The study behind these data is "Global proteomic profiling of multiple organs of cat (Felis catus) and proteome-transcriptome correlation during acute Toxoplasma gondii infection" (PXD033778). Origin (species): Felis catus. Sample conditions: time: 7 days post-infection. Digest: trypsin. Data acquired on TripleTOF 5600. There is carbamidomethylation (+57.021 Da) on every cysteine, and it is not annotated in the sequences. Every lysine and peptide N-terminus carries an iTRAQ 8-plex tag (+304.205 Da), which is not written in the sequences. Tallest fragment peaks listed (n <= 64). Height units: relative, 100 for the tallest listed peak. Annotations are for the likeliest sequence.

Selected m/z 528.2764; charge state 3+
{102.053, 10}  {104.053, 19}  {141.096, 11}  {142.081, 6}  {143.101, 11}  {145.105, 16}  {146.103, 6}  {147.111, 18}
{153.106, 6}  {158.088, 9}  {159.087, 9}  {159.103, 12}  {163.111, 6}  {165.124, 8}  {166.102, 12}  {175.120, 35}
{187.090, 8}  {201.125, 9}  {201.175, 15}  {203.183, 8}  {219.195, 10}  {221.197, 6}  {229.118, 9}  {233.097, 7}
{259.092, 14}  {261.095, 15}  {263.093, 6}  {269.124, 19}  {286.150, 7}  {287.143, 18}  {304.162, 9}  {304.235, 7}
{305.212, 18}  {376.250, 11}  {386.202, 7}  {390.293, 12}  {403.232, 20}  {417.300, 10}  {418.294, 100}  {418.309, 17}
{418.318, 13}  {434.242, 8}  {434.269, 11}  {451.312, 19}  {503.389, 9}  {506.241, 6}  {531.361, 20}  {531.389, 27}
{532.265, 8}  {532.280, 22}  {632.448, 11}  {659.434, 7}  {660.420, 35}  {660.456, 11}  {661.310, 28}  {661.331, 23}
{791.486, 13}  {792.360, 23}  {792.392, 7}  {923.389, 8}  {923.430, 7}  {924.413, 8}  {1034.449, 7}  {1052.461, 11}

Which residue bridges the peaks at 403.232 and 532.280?
The distance between the peaks is 129.048, which fits the residue mass of glutamate (E), 129.043.

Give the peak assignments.
y1 (175.12), y2 (304.16), y3 (403.23), y4 (532.28), y5 (661.31), y6 (792.36), y7 (923.39), b1 (418.29), b2 (531.39), b3 (660.42), y2-H2O (286.15), y3-NH3 (386.20), a2 (503.39), immonium M (104.05), intact tag (305.21)

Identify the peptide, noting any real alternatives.
LLEMMEEVER
How sure: 99%

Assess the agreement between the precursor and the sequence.
m/z calculated: 528.2756. Resulting error: +1.5 ppm.

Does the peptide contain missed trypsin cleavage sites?
No missed sites.